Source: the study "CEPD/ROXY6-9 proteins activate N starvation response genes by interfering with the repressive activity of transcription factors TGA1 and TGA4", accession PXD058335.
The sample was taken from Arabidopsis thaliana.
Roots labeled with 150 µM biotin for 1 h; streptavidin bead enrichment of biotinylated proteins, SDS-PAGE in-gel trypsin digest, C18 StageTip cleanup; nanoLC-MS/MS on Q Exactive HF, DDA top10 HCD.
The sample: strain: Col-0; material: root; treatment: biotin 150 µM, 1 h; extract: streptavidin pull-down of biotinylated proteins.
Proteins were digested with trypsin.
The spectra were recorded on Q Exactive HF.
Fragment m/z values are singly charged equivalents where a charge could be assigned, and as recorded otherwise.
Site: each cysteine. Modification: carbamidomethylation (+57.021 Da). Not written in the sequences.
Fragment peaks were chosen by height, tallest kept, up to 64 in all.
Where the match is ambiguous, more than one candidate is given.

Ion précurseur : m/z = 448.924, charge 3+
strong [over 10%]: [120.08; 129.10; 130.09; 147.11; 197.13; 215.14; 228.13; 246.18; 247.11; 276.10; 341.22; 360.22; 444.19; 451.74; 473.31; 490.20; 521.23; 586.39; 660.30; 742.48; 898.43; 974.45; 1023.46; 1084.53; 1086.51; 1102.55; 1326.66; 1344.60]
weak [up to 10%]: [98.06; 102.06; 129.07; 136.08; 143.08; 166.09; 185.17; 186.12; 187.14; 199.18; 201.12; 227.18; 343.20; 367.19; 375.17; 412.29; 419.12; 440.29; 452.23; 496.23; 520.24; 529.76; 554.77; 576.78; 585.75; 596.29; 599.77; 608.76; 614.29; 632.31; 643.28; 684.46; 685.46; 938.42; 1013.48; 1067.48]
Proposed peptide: VM(+15.99)QS(+27.99)LGVLLNVK
How sure: likely
Runners-up: (+27.99)-VM(+15.99)QSLGVLLNVK [unlikely]
The site of the modification is ambiguous.
Observed mass: 1343.750 Da
Peaks accounted for for the first candidate: 147.11 y1 +K | 246.18 y2 +V | 360.22 y3 +N | 473.31 y4 +L | 586.39 y5 +L | 685.46 y6 +V | 742.48 y7 +G | 247.11 b2 +VM(+15.99) | 375.17 b3 +Q | 490.20 b4 +S(+27.99) | 660.30 b6 +LG | 129.10 y1-H2O | 130.09 y1-NH3 | 343.20 y3-NH3 | 643.28 b6-NH3 | 632.31 a6 | 341.22 internal-LLN | 440.29 internal-VLLN